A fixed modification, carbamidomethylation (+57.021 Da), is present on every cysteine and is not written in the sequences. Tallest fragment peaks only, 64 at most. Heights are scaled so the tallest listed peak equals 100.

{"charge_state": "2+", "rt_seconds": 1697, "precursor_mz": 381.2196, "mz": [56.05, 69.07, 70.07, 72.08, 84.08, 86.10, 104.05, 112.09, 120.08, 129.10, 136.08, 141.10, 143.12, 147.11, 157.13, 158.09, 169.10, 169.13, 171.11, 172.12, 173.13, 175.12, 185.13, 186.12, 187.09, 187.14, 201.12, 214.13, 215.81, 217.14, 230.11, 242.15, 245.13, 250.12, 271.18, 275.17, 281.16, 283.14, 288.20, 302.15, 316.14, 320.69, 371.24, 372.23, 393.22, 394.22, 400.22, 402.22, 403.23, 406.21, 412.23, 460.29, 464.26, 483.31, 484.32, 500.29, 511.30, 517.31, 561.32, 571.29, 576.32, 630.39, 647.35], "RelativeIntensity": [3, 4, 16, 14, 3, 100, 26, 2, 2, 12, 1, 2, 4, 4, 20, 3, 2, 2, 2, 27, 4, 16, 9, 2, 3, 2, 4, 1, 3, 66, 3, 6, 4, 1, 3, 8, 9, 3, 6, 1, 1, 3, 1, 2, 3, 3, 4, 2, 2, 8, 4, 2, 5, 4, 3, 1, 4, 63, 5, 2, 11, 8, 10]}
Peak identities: 175.12 (y(1)), 288.20 (y(2)), 460.29 (y(4)), 517.31 (y(5)), 630.39 (y(6)), 245.13 (b(2)), 302.15 (b(3)), 158.09 (y(1)-NH3), 271.18 (y(2)-NH3), 371.24 (y(3)-H2O), 372.23 (y(3)-NH3), 500.29 (y(5)-NH3), 217.14 (a(2)), 143.12 (int. IG-CO), 171.11 (int. IG), 230.11 (int. GAT), 86.10 (imm L/I), 104.05 (imm M), 112.09 (imm R-NH3)
Top hit: MIGATLR, 99%
Formula: C32H60N10O9S | Error: -2.5 ppm | Explained intensity: 57% | Bond coverage: 5 of 6 | Species: Frankia alni | Precursor neutral mass: 760.425 Da | Order not fixed by the main ion series: A4-T5
Another precursor seems to contribute: IAGIMGAK, charge 2, m/z 380.72; its peaks: 147.11 (y(1)), 185.13 (b(2)), 275.17 (y(3)), 406.21 (y(4)), 576.32 (y(6)), 647.35 (y(7))

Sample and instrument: Sample from Frankia alni ACN14a. Sample conditions: strain: ACN14a. The peptides result from digestion with trypsin. Tandem mass spectra were obtained on Q Exactive.